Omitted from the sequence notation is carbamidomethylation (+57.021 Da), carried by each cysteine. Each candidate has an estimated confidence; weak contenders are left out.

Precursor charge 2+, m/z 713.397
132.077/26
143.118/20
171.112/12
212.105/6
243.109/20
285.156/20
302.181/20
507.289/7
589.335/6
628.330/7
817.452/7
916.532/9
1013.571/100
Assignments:
  1013.571 y9
  243.109 int(NQ)
  285.156 b3
  143.118 a2
  171.112 b2
  817.452 y7
  507.289 y9++
  589.335 y5
ID: GINQPVLDKQTGR
Confidence: 99%
Modifications: none
Chemical formula: C60H104N20O20
Calculated monoisotopic mass: 1424.7736 Da
Share of listed intensity explained: 74%

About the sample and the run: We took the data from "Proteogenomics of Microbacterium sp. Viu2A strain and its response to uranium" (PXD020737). The sample analysed here came from Microbacterium sp. Shotgun proteomics of the bacterium Microbacterium sp. Viu2A exposed to 10 µM uranyl nitrate versus an unexposed control. Cells were sampled 30 min, 4 h and 24 h after exposure, and proteins were identified against a database derived from the strain's complete genome. Proteins separated briefly by SDS-PAGE, excised as polyacrylamide bands, trypsin-digested; peptides analysed by nanoLC-MS/MS on a Q Exactive HF with a 180-min gradient. Experimental condition: strain: Viu2A. The peptides result from digestion with trypsin. Instrument: Q Exactive HF.